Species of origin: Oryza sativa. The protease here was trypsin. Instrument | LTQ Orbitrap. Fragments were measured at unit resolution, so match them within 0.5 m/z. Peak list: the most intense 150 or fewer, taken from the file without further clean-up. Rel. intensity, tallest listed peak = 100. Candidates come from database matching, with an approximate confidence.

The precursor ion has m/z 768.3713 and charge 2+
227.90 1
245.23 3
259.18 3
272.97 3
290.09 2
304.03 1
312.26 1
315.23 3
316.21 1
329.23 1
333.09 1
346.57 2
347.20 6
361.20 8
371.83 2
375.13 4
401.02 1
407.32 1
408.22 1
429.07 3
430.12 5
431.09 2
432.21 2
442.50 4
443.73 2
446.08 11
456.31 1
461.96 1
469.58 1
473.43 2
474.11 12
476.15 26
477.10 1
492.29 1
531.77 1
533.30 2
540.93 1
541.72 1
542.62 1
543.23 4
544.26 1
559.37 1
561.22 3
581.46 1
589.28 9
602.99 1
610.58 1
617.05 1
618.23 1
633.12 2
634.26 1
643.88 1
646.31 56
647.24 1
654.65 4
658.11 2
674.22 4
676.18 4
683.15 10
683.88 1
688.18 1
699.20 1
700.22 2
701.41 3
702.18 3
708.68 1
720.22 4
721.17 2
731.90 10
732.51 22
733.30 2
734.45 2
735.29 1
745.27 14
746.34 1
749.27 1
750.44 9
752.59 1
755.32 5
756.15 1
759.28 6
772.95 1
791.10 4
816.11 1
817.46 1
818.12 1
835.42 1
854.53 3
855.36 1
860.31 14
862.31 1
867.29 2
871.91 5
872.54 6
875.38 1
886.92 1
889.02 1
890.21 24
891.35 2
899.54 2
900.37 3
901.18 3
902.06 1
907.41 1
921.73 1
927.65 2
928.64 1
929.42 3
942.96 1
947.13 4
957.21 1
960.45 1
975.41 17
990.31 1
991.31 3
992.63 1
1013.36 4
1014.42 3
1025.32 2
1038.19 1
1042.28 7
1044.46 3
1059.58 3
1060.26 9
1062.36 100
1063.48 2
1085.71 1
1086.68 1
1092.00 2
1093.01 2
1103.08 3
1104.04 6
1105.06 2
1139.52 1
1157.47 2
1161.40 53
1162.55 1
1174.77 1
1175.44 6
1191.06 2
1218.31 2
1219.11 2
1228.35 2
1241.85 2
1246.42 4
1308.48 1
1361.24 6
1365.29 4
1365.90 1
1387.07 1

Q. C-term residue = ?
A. That is arginine (R).

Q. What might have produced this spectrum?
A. GIGFVSDDVGLDADR (near certain)

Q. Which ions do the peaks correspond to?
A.
y2-NH3 272.97
a4 347.20
y3 361.20
b4 375.13
a5 446.08
b5 474.11
y4 476.15
y4 isotope 477.10
a6 533.30
b6-H2O 543.23
b6-H2O isotope 544.26
b6 561.22
y5 589.28
y6 646.31
y6 isotope 647.24
y12 2+ 654.65
b7 676.18
y13 2+ 683.15
y7 745.27
y7 isotope 746.34
precursor-H2O 2+ 759.28
b8 791.10
y8 860.31
b9 890.21
b9 isotope 891.35
b10-H2O 929.42
y9 975.41
b11-H2O 1042.28
y10-H2O 1044.46
b11 1060.26
y10 1062.36
y10 isotope 1063.48
y11 1161.40
y11 isotope 1162.55
b12 1175.44
b13 1246.42

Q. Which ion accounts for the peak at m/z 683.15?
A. Ion: y13 2+. m/z: 683.15. Corresponds to the last 13 residues (GFVSDDVGLDADR), charge 2+.

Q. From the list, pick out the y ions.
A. y3, y4, y5, y6, y7, y8, y9, y10, y11, y12 and y13.

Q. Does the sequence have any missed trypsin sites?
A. None.

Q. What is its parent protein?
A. S-adenosylmethionine synthase 2 (SAM2, P93438), residues 77 to 91 (other genes whose proteins hold it: 1).